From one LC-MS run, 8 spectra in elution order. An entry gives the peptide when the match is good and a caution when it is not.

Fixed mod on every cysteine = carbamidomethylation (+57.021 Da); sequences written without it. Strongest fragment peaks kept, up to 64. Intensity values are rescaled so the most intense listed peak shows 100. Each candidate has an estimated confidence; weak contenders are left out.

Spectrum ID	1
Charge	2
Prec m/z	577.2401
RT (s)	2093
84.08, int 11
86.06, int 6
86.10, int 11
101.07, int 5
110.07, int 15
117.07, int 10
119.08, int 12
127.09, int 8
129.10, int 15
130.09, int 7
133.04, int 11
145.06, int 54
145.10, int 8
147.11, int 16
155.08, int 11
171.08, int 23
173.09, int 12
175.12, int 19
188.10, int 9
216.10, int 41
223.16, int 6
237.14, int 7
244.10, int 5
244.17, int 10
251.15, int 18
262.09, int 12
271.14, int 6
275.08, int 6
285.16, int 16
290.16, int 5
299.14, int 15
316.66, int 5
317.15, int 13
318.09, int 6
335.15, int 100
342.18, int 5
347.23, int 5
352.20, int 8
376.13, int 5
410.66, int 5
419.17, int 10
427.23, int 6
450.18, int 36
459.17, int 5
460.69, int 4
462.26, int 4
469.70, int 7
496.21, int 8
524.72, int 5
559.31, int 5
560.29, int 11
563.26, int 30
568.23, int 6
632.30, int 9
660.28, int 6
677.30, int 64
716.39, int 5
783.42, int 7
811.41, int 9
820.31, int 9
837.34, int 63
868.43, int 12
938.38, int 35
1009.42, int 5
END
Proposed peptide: SGATCNLDCR
Confidence: 99%
Alternative assignments: n/a
Peak identities:
175.12  y1
335.15  y2
450.18  y3
563.26  y4
677.30  y5
837.34  y6
419.17  y6++
938.38  y7
469.70  y7++
1009.42  y8
145.06  b2
216.10  b3
317.15  b4
660.28  y5-NH3
820.31  y6-NH3
410.66  y6-NH3++
460.69  y7-H2O++
496.21  y8-H2O++
524.72  y9-H2O++
299.14  b4-H2O
459.17  b5-H2O
117.07  a2
188.10  a3
568.23  prec-H2O++
145.10  int(AT-CO)
155.08  int(AT-H2O)
173.09  int(AT)
262.09  int(TC)
275.08  int(CN)
376.13  int(TCN)
86.10  imm L/I
133.04  imm C(cam)

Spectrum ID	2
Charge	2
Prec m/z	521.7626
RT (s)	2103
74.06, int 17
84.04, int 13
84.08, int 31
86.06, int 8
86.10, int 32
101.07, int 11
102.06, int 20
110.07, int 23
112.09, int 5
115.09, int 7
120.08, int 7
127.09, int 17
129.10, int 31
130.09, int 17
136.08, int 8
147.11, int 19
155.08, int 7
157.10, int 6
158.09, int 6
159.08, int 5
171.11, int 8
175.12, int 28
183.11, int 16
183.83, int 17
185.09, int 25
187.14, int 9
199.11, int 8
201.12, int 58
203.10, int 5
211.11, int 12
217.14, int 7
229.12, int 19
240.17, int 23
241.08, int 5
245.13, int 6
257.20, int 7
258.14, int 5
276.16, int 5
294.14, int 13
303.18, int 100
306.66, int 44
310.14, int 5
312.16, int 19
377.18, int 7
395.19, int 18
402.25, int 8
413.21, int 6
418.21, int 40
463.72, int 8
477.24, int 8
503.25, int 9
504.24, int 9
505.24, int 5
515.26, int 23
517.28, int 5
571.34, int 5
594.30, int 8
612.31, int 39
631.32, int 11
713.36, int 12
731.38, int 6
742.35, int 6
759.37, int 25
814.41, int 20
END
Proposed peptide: EVTTPPN(deam)QR
Confidence: 95%
Alternative assignments: n/a
Peak identities:
175.12  y1
303.18  y2
418.21  y3
515.26  y4
612.31  y5
306.66  y5++
713.36  y6
814.41  y7
229.12  b2
158.09  y1-NH3
211.11  b2-H2O
312.16  b3-H2O
413.21  b4-H2O
102.06  a1
201.12  a2
171.11  int(TP-CO)
185.09  int(TT-H2O)
199.11  int(TP)
203.10  int(TT)
310.14  int(PPN(deam))
74.06  imm T
84.04  imm E-H2O
101.07  imm Q
112.09  imm R-NH3

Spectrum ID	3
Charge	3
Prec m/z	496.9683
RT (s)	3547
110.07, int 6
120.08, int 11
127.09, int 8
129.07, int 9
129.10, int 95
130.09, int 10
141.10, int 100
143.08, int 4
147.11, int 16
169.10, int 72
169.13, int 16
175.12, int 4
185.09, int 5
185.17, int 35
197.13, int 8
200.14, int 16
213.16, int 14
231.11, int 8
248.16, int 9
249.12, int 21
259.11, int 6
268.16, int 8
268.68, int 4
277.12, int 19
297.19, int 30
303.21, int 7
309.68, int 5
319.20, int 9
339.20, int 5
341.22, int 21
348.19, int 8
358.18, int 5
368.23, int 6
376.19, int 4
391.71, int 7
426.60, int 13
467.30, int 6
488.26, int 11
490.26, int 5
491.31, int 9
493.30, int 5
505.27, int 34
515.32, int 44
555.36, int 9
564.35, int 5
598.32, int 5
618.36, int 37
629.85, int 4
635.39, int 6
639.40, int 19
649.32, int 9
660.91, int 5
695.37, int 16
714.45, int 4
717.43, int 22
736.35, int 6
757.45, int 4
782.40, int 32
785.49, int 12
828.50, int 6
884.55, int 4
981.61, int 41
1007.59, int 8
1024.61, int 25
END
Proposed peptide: (carb)-PAPAKPVAAKPVATK
Confidence: 99%
Alternative assignments: n/a
Peak identities:
147.11  y1
248.16  y2
319.20  y3
515.32  y5
714.45  y7
785.49  y8
884.55  y9
981.61  y10
491.31  y10++
555.36  y11++
639.40  y13++
426.60  y13+++
129.10  y1-H2O
130.09  y1-NH3

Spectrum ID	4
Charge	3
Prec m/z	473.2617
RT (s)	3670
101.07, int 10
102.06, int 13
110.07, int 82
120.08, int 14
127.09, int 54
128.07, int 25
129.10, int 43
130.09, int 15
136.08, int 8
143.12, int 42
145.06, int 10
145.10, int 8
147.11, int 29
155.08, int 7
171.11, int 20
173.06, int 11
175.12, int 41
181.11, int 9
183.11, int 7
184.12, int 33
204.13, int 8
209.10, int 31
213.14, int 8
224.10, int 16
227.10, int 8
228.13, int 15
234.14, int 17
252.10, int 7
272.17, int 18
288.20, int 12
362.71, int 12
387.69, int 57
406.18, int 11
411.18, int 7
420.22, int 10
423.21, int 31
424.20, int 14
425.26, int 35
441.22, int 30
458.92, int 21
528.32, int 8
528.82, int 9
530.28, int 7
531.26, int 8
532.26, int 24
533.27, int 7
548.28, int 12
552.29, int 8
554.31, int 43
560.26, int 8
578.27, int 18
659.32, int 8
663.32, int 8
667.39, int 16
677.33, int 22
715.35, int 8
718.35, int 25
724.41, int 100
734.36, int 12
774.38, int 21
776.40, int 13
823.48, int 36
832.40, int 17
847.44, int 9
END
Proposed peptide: HANTK(carb)VGLEHLR
Confidence: 75%
Alternative assignments: (carb)-HANTKVGLEHLR [25%]
The fragments leave the site open.
Peak identities (best match):
175.12  y1
288.20  y2
425.26  y3
213.14  y3++
554.31  y4
667.39  y5
724.41  y6
362.71  y6++
823.48  y7
209.10  b2
424.20  b4
406.18  b4-H2O
578.27  b5-NH3
734.36  b7-NH3
847.44  b8-NH3
181.11  a2
102.06  imm E
110.07  imm H

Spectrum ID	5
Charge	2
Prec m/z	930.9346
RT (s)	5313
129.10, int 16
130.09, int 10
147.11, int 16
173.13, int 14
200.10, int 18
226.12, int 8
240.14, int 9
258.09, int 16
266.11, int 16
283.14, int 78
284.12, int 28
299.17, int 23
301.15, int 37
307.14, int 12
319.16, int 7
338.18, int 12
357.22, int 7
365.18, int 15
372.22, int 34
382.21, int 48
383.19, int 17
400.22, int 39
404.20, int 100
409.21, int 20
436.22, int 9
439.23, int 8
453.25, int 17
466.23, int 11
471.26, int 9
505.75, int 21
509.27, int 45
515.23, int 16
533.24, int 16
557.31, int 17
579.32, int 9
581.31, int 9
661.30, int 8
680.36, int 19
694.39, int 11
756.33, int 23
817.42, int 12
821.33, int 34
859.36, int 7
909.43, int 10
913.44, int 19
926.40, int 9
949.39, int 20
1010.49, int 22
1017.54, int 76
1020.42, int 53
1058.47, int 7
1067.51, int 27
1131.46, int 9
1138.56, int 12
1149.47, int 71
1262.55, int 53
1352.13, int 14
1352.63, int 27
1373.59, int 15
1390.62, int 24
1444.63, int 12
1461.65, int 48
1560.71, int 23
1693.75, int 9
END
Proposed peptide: (carb)-EKVAQLEAQCQEPCK
Confidence: 98%
Alternative assignments: n/a
Peak identities:
147.11  y1
307.14  y2
404.20  y3
533.24  y4
661.30  y5
821.33  y6
949.39  y7
1020.42  y8
1149.47  y9
1262.55  y10
1390.62  y11
1461.65  y12
1560.71  y13
301.15  b2
400.22  b3
471.26  b4
129.10  y1-H2O
130.09  y1-NH3
515.23  y4-H2O
1131.46  y9-H2O
1373.59  y11-NH3
283.14  b2-H2O
284.12  b2-NH3
382.21  b3-H2O
383.19  b3-NH3
453.25  b4-H2O
581.31  b5-H2O
694.39  b6-H2O
372.22  a3
200.10  int(AQ)
258.09  int(PC)
299.17  int(VAQ)

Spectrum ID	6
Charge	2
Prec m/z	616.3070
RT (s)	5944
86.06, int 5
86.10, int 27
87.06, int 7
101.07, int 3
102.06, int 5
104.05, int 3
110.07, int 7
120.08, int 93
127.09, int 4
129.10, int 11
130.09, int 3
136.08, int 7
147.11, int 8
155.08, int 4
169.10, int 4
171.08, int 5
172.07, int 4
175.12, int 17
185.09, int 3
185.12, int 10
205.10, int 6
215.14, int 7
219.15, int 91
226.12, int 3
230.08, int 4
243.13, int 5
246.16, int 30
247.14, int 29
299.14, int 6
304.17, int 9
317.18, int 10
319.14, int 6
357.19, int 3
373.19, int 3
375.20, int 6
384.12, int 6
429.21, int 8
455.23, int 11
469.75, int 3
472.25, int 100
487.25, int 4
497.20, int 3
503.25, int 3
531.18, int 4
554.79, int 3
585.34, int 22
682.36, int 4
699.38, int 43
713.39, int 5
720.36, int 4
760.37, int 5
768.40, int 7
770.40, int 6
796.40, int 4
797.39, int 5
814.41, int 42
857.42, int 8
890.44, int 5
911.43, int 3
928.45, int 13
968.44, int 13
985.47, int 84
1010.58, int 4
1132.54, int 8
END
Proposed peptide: VFGNN(deam)NIPEAR
Confidence: 99%
Alternative assignments: n/a
Peak identities:
175.12  y1
246.16  y2
375.20  y3
472.25  y4
585.34  y5
699.38  y6
814.41  y7
928.45  y8
985.47  y9
1132.54  y10
247.14  b2
304.17  b3
760.37  b7
857.42  b8
455.23  y4-NH3
682.36  y6-NH3
796.40  y7-H2O
911.43  y8-NH3
968.44  b9-H2O
219.15  a2
172.07  int(GN)
205.10  int(FG)
230.08  int(NN(deam))
319.14  int(FGN)
86.10  imm L/I
87.06  imm N
102.06  imm E
120.08  imm F

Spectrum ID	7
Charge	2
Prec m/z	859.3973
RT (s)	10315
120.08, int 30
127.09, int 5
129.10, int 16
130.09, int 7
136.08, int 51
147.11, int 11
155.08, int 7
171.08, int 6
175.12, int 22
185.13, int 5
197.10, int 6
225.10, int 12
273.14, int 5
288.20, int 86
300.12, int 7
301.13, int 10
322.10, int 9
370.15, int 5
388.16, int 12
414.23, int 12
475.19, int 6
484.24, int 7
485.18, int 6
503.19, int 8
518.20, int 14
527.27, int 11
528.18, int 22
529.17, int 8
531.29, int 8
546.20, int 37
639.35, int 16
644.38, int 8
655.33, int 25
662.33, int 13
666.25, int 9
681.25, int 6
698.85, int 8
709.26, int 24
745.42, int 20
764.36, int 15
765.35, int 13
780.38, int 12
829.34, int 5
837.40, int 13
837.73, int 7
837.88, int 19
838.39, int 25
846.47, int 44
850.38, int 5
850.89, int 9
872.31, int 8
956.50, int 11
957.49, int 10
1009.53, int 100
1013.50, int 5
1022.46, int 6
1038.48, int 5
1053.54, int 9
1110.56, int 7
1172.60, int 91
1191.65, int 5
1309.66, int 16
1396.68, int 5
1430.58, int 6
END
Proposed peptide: (carb)-DYSHYYTTIQDLR
Confidence: 99%
Alternative assignments: n/a
Peak identities:
175.12  y1
288.20  y2
531.29  y4
745.42  y6
846.47  y7
1009.53  y8
1172.60  y9
1309.66  y10
655.33  y10++
1396.68  y11
698.85  y11++
780.38  y12++
322.10  b2
546.20  b4
709.26  b5
1430.58  b11
518.20  a4
850.38  prec-H2O++
850.89  prec-NH3++
197.10  int(SH-CO)
225.10  int(SH)
273.14  int(HY-CO)
301.13  int(HY)
370.15  int(YSH-H2O)
388.16  int(YSH)
136.08  imm Y

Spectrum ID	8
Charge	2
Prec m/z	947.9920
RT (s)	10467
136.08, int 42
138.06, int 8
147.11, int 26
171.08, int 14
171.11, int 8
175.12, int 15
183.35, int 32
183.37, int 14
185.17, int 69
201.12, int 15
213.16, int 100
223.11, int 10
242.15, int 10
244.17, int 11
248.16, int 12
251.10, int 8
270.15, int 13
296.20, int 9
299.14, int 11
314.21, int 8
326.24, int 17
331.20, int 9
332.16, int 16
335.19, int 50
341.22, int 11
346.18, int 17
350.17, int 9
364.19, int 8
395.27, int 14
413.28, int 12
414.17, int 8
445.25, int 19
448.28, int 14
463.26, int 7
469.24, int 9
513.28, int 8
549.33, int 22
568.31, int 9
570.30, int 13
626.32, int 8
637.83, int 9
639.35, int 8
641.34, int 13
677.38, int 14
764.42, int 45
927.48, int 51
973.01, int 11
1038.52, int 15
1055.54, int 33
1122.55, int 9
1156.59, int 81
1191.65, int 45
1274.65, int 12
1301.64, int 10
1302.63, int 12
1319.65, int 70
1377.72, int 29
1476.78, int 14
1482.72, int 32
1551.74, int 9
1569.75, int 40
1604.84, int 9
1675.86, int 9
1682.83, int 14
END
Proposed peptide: VLLSYYTQYSQTISTK
Confidence: 99%
Alternative assignments: n/a
Peak identities:
147.11  y1
248.16  y2
335.19  y3
448.28  y4
549.33  y5
677.38  y6
764.42  y7
927.48  y8
1055.54  y9
1156.59  y10
1319.65  y11
1482.72  y12
1569.75  y13
1682.83  y14
213.16  b2
326.24  b3
413.28  b4
1038.52  y9-NH3
1301.64  y11-H2O
1302.63  y11-NH3
1551.74  y13-H2O
395.27  b4-H2O
185.17  a2
201.12  int(LS)
223.11  int(SY-CO)
251.10  int(SY)
296.20  int(LLS-H2O)
314.21  int(LLS)
346.18  int(LSY-H2O)
364.19  int(LSY)
414.17  int(SYY)
136.08  imm Y

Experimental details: Taxonomy: Homo sapiens. Conditions of this sample: material: high-grade serous ovarian tumour tissue; clinical group: high-grade serous ovarian cancer. Cleavage enzyme: trypsin. The spectra were recorded with HCD fragmentation.